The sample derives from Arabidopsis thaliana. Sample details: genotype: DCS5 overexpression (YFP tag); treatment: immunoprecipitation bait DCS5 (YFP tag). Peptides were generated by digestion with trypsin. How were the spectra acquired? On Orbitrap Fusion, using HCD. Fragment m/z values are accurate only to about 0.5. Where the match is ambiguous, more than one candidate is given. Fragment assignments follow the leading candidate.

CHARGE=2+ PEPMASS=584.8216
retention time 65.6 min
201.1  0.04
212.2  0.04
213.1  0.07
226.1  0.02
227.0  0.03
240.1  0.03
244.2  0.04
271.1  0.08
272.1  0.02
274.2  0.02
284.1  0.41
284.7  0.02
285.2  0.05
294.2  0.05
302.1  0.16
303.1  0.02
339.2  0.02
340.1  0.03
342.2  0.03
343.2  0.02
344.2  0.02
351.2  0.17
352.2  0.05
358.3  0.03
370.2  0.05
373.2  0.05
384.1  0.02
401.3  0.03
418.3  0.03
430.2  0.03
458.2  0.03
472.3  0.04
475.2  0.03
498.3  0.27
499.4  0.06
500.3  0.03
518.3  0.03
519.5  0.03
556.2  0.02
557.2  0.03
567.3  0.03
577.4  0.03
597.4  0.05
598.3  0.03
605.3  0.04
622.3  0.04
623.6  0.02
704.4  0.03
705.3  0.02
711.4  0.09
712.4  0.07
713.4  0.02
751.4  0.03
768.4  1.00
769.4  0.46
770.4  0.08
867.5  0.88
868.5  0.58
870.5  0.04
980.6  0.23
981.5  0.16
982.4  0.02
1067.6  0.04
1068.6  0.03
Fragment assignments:
y_2-H2O	227.0
b_2-NH3 or y_3-H2O	284.1
y_3	302.1
y_4	401.3
b_7	768.4
y_8	769.4
y_8+i	770.4
b_8	867.5
y_9	868.5
Putative peptide: WNVGLVVVGPE [highly likely, 95%]
Error: -0.1 ppm
Share of listed intensity explained: 57%
Cleavages seen: 4 of 10
Order taken from the database: W1-N2, G4-V7, G9-E11